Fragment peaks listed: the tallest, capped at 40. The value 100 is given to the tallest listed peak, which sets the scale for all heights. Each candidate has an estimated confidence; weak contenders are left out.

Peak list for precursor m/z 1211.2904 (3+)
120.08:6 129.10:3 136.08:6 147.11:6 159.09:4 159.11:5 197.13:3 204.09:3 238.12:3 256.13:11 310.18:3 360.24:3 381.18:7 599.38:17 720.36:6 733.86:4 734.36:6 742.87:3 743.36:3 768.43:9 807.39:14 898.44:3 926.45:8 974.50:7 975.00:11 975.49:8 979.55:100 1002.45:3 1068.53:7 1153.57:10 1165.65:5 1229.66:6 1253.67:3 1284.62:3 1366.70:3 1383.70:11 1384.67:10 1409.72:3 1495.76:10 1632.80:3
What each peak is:
- 979.55: y9
- 599.38: y5
- 1153.57: b11
- 381.18: PPGE internal
- 120.08: Imm-F
- 147.11: y1
- 136.08: Imm-Y
- 1165.65: y11
- 159.09: Imm-W
- 197.13: b2
- 1284.62: b12
- 129.10: y1-18
Best candidate: VPGAWTEINGQMVTFYGSTLLNSSVPPGEPLEIK (prob. 90%)
Modified residues: none
Chemical formula: C165H255N39O51S
Precursor mass error: +5.9 ppm
Intensity explained: 51%
Protein match: Mitochondrial 10-formyltetrahydrofolate dehydrogenase (ALDH1L2, Q3SY69)
Protein positions: 252-285
Taxon: Homo sapiens
Neutral mass: 3630.849 Da
Order not fixed by the main ion series: V1-P2, G3-Q11, V13-S23, S24-V25, P26-E29, P30-I33

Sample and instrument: The sample originates from Homo sapiens. The proteins were cleaved with trypsin. MS2 fragmentation method: HCD.